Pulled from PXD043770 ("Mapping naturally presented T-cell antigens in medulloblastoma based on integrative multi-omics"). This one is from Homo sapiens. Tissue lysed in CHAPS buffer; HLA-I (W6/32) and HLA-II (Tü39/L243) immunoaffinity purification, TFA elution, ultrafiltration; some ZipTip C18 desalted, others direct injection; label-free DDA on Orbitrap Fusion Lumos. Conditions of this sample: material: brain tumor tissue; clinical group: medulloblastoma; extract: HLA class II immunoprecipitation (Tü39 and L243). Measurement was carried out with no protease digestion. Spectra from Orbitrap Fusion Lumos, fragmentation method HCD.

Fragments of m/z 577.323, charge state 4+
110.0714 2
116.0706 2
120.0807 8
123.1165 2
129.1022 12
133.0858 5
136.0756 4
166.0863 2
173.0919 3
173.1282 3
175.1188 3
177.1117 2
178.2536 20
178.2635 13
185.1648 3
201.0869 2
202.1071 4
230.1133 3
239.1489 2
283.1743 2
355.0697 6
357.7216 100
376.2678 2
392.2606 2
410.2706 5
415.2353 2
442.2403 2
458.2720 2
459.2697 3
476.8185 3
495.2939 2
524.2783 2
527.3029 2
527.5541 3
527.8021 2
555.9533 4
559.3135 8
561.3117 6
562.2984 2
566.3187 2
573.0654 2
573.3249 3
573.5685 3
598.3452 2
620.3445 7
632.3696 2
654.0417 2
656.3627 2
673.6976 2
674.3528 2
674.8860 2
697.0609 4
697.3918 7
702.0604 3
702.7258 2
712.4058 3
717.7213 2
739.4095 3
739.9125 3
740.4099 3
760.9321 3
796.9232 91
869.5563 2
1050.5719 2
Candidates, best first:
* AEELRQRLAPLAEDVRGNLR (confident)
Calculated mass: 2305.2615 Da | Explained intensity: 57% | Source protein: Apolipoprotein A-IV (APOA4, P06727) | Residues: 260-279 | Observed mass: 2305.263 Da
Assigned peaks: 173.09 [a2], 175.12 [y1], 201.09 [b2], 357.72 [y6²⁺], 415.24 [y7²⁺], 442.24 [b7²⁺], 459.27 [y4], 527.30 [y14³⁺], 573.07 [precursor-NH3⁴⁺], 598.35 [y5-NH3], 620.34 [y11²⁺], 673.70 [b18³⁺], 674.89 [b12²⁺], 712.41 [y13²⁺], 739.41 [b13²⁺], 739.91 [b13²⁺ M+1], 740.41 [b13²⁺ M+2], 796.92 [b14²⁺], 1050.57 [b9-NH3]